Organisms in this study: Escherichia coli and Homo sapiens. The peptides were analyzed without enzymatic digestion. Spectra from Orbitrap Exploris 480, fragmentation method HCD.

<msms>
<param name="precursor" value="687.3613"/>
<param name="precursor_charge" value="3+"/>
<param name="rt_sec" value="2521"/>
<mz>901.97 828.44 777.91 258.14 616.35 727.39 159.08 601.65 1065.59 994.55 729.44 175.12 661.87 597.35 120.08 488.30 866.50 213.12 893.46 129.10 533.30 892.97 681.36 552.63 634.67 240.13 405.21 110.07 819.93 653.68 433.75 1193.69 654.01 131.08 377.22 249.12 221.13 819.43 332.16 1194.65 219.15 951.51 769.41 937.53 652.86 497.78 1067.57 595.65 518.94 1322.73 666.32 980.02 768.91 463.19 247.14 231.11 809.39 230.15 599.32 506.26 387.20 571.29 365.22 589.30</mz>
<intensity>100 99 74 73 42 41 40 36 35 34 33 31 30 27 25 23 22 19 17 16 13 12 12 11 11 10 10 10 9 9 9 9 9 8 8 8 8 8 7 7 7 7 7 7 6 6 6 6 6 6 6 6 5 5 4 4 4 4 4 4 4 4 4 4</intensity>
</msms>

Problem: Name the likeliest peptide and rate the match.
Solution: TGVFTTMEKAGAHLQGGAKR (99%)

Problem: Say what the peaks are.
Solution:
  110.07 Imm-H
  120.08 Imm-F
  131.08 a2
  159.08 b2
  175.12 y1
  219.15 int(VF-28)
  221.13 int(FT-28)
  230.15 a3
  231.11 int(FT-18)
  240.13 b3-18
  247.14 int(VF)
  249.12 int(FT)
  258.14 b3
  365.22 y7^2
  377.22 a4
  387.20 b4-18
  405.21 b4
  433.75 y8^2
  463.19 int(TTME)
  497.78 y10^2
  506.26 b5
  533.30 y11^2
  589.30 b6-18
  597.35 y12^2
  599.32 y6-17
  601.65 y17^3
  616.35 y6
  634.67 y18^3
  652.86 y13-18^2
  653.68 y19^3
  661.87 y13^2
  666.32 b13^2
  681.36 p-18^3
  727.39 y14^2
  729.44 y7
  768.91 y15-18^2
  769.41 y15-17^2
  777.91 y15^2
  819.43 y16-18^2
  819.93 y16-17^2
  828.44 y16^2
  866.50 y8
  892.97 y17-18^2
  893.46 y17-17^2
  901.97 y17^2
  937.53 y9
  951.51 y18^2
  980.02 y19^2
  994.55 y10
  1065.59 y11
  1193.69 y12
  1322.73 y13